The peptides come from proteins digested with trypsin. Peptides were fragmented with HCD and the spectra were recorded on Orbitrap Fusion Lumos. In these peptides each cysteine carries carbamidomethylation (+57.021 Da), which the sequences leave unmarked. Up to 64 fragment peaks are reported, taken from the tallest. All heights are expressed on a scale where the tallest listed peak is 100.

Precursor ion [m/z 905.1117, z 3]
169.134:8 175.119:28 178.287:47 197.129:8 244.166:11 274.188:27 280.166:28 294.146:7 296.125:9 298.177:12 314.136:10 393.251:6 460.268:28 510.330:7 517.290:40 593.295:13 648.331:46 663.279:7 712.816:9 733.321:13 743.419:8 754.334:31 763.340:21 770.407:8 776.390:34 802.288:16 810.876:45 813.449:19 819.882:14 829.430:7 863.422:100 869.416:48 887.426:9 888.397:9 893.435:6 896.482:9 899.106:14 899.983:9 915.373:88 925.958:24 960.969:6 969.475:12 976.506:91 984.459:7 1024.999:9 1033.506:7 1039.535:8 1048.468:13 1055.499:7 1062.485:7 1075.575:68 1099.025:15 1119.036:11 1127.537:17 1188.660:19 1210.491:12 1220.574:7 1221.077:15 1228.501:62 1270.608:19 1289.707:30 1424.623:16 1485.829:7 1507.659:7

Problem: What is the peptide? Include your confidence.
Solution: AMSEHDMLPSEPVTIVLSQMGWVR - 99%

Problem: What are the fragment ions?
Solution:
int(PV-CO) 169.134
y1 175.119
int(PV) 197.129
y2 274.188
int(LPS-H2O) 280.166
int(PSE-H2O) 296.125
int(LPS) 298.177
int(PSE) 314.136
y3 460.268
int(PVTIV) 510.330
y4 517.290
y5 648.331
b12++ 663.279
b13++ 712.816
y13++ 743.419
b14-H2O++ 754.334
b14++ 763.340
y6 776.390
b7 802.288
b15-H2O++ 810.876
b15++ 819.882
y7 863.422
b16++ 869.416
parent-H2O+++ 899.106
y16++ 899.983
b8 915.373
b17++ 925.958
b18++ 969.475
y8 976.506
b19-NH3++ 1024.999
b19++ 1033.506
y9 1075.575
b20++ 1099.025
b21++ 1127.537
y10 1188.660
b11-H2O 1210.491
b22++ 1220.574
b22++ 13C 1221.077
b11 1228.501
y11 1289.707
b13 1424.623
y13 1485.829
b14-H2O 1507.659

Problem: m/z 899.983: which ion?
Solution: m/z 899.983 is labelled y16++, which refers to the last 16 residues (PSEPVTIVLSQMGWVR), charge 2+.